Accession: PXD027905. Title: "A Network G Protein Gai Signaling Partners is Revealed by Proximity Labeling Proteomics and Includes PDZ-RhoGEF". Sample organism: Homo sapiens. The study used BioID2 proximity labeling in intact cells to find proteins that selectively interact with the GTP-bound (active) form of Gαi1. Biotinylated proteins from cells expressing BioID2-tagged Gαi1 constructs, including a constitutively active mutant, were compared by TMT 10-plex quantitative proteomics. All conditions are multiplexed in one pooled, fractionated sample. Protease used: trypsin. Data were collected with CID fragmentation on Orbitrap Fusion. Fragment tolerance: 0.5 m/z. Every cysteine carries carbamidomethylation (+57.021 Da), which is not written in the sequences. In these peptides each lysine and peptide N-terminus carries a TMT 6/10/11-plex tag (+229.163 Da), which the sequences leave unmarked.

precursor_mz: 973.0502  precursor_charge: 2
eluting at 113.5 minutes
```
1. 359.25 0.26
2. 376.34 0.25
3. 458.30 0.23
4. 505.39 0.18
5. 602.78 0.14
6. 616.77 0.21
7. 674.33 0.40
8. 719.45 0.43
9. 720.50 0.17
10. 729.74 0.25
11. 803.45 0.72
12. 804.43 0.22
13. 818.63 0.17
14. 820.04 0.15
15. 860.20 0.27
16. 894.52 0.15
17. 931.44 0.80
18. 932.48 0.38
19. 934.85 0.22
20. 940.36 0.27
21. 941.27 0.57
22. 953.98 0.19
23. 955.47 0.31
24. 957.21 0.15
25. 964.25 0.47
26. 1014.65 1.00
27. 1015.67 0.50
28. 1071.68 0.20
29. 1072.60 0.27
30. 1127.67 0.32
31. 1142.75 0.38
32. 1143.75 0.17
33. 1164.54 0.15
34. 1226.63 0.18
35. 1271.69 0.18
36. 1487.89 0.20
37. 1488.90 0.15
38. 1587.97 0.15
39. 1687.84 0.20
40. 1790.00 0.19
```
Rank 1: EVSEEQPVVTLEK (99%)
Mods: only the fixed ones | Formula: C80[13C]8H147N17[15N]2O29 | Share of listed intensity explained: 66% | From protein: Nuclear autoantigenic sperm protein (NASP, P49321) | Location: 276-288 | Precursor neutral mass: 1944.086 Da | Stretches of unproven order: S3-E4, P7-V8, T10-L11
Peak annotations:
b1+	359.25
y1+	376.34
b2+	458.30
y2+	505.39
b4+	674.33
y4+	719.45
y4+ isotope	720.50
b5+	803.45
b5+ isotope	804.43
y5+	818.63
b6+	931.44
b6+ isotope	932.48
parent-H2O++	964.25
y7+	1014.65
y7+ isotope	1015.67
b8+	1127.67
y8+	1142.75
y8+ isotope	1143.75
b9+	1226.63
y9+	1271.69
y11+	1487.89
y11+ isotope	1488.90